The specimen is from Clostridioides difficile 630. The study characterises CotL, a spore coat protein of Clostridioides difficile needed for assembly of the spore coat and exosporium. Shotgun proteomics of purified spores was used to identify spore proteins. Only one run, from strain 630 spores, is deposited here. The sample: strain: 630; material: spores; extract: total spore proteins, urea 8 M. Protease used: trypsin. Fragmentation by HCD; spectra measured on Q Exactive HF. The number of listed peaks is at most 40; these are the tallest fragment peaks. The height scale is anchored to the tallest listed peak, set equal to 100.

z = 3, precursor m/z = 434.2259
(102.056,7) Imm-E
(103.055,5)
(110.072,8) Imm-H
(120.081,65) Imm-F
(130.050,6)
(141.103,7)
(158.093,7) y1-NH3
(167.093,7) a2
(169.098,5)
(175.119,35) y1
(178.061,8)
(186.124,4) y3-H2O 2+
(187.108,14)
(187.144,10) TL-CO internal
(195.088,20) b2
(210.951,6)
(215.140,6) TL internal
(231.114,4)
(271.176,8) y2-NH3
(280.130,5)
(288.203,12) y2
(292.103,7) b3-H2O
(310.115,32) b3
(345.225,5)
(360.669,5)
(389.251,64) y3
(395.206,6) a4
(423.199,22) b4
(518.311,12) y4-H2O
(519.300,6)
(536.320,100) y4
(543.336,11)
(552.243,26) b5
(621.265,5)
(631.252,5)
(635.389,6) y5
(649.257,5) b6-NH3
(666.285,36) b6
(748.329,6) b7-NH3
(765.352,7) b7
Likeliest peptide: GHDLENVFTLR (0.99)
Monoisotopic mass: 1299.6571 Da
Precursor mass error: -1.0 ppm
Protein's organism: Clostridioides difficile
Neutral mass: 1299.656 Da
Stretches of unproven order: G1-H2